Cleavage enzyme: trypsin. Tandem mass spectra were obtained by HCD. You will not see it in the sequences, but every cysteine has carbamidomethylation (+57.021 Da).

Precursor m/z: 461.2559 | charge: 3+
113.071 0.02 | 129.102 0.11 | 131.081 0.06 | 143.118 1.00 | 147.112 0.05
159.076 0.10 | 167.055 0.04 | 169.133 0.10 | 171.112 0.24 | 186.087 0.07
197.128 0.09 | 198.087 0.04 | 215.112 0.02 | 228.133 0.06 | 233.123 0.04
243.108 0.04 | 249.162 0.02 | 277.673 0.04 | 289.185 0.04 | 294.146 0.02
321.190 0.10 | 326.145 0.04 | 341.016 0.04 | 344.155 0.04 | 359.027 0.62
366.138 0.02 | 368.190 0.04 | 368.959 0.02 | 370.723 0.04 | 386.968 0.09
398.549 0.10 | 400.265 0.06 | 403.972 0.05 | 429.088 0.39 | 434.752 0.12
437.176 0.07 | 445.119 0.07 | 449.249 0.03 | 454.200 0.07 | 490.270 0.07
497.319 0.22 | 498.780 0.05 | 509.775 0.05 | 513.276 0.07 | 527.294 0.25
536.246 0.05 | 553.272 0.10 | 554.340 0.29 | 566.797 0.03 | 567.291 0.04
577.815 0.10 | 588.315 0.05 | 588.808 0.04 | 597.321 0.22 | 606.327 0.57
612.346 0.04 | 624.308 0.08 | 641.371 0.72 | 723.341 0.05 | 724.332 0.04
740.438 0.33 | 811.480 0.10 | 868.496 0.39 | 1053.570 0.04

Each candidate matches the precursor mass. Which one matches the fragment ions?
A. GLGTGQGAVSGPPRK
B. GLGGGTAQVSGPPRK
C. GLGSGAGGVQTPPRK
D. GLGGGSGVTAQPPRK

A
Count of matched b and y ions: 20 for A, 16 for B, 8 for C and 8 for D.

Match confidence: confident
Labelled peaks: 129.102 y1-H2O, 131.081 internal-GT-CO, 143.118 a2, 147.112 y1, 159.076 internal-GT, 171.112 b2, 186.087 internal-GQ, 228.133 b3, 243.108 internal-GQG, 249.162 y4++, 277.673 y5++, 321.190 y6++, 344.155 internal-GTGQ, 368.190 b5-H2O, 370.723 y7++, 400.265 y3, 434.752 y9++, 490.270 y10-NH3++, 497.319 y4, 498.780 y10++, 527.294 y11++, 553.272 b7-H2O, 554.340 y5, 577.815 y12++, 597.321 y13-H2O++, 606.327 y13++, 624.308 b8-H2O, 641.371 y6, 740.438 y7, 811.480 y8, 868.496 y9, 1053.570 y11